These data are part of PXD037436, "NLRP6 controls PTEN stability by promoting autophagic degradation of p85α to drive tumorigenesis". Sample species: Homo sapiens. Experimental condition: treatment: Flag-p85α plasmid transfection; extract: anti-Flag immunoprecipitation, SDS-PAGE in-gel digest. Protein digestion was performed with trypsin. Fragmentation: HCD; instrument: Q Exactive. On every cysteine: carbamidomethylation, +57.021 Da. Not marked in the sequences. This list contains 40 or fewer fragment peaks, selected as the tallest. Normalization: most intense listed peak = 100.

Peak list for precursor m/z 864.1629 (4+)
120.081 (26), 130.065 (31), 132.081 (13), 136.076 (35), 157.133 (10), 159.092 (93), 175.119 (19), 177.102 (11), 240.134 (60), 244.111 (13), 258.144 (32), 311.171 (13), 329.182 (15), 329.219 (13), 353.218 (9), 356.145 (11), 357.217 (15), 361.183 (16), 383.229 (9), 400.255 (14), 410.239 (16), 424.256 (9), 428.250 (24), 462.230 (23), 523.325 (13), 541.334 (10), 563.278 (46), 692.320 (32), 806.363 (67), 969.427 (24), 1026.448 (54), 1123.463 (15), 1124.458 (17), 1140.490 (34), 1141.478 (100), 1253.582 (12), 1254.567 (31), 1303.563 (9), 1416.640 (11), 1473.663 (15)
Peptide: GSLVALGFSDGQEARPEEIGWLN[+0.9840]GYNETTGER 45% or GSLVALGFSDGQEARPEEIGWLNGYNETTGER picked at isotope +1 30%
Precursor neutral mass: 3452.622 Da
Matched peaks, taking the likeliest candidate: immonium F (120.081), immonium Y (136.076), immonium W (159.092), y1 (175.119), b3-H2O (240.134), b3 (258.144), a4 (329.219), int(PEE) (356.145), b4 (357.217), y3 (361.183), a5 (400.255), b5-H2O (410.239), b5 (428.250), y4 (462.230), b6-H2O (523.325), b6 (541.334), y5 (563.278), y6 (692.320), y7 (806.363), y8 (969.427), y9 (1026.448), y10-H2O (1123.463), y10-NH3 (1124.458), y10 (1141.478), y11 (1254.567)